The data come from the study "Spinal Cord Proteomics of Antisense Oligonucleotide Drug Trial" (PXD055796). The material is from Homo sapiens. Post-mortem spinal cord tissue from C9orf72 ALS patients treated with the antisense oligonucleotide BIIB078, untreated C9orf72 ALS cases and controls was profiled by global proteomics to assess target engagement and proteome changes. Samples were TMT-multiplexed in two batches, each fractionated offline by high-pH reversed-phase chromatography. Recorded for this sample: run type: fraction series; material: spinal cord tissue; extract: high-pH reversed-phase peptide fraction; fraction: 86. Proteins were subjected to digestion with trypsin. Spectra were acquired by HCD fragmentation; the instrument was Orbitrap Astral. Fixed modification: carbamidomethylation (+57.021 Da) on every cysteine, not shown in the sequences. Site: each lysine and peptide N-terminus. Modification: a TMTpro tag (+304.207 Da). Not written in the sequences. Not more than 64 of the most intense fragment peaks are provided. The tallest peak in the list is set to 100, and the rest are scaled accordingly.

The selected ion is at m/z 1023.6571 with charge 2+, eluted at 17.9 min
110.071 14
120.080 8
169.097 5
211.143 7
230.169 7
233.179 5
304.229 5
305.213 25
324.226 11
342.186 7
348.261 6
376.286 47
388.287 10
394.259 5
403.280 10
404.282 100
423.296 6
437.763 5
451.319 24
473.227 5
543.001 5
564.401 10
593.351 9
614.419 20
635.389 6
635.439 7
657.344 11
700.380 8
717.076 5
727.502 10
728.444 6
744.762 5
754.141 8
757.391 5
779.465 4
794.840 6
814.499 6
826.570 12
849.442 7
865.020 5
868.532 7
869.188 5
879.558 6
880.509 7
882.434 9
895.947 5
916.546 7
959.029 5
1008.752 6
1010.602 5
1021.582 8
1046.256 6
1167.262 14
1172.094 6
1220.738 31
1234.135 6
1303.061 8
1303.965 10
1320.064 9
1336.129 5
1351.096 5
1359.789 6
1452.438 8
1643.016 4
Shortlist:
  VPIIVPIMMLAIK (0.99)
Modified residues: only the fixed ones
Elemental formula: C85[13C]14H174N16[15N]4O20S2
Bond coverage: 9 of 12
Neutral mass: 2045.300 Da
Order not fixed by the main ion series: P2-I3, P6-I7, M9-L10
Annotation: 451.319 y1, 564.401 y2, 635.439 y3, 879.558 y5, 1010.602 y6, 1220.738 y8, 1643.016 y12, 404.282 b1, 614.419 b3, 727.502 b4, 826.570 b5, 376.286 a1, 211.143 PI internal, 324.226 PII internal, 342.186 PIM internal, 423.296 PIIV internal, 473.227 PIMM internal, 657.344 PIMMLA internal, 305.213 tag ion